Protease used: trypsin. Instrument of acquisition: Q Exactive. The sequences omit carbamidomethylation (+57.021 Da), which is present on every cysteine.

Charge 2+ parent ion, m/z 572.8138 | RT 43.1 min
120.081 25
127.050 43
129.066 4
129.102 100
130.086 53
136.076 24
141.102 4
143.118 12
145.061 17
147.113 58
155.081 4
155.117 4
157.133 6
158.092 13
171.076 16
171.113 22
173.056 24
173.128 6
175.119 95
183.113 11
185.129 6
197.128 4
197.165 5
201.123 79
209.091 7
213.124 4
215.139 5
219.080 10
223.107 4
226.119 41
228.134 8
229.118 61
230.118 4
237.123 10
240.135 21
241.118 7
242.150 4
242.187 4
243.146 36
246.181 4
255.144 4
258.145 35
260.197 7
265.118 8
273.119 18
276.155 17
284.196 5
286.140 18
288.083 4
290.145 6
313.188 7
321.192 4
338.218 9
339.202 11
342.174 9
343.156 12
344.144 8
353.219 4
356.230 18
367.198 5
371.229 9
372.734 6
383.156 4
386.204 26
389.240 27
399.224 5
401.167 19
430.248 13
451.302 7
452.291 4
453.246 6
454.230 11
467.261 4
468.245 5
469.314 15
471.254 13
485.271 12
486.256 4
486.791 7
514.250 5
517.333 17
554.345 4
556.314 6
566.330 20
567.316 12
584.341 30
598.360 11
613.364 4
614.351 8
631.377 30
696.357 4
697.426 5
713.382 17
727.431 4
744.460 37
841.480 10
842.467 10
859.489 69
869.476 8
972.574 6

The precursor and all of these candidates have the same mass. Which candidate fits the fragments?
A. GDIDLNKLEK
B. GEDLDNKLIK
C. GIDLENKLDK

A, which is GDIDLNKLEK. Matched fragment ions of the b and y series: 16 for A, 2 for B and 6 for C.

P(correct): 99%
Fragment assignments: 129.102 (y1-18); 130.086 (y1-17); 145.061 (a2); 147.113 (y1); 173.056 (b2); 258.145 (a3); 276.155 (y2); 286.140 (b3); 344.144 (DID internal); 356.230 (LNK internal); 371.229 (y3-18); 372.734 (y6^2+); 383.156 (b4-18); 389.240 (y3); 401.167 (b4); 430.248 (y7^2+); 469.314 (LNKL internal); 471.254 (DLNK internal); 485.271 (NKLE internal); 486.256 (a5); 486.791 (y8^2+); 514.250 (b5); 517.333 (y4); 613.364 (y5-18); 614.351 (y5-17); 631.377 (y5); 727.431 (y6-17); 744.460 (y6); 841.480 (y7-18); 842.467 (y7-17); 859.489 (y7); 869.476 (b8); 972.574 (y8)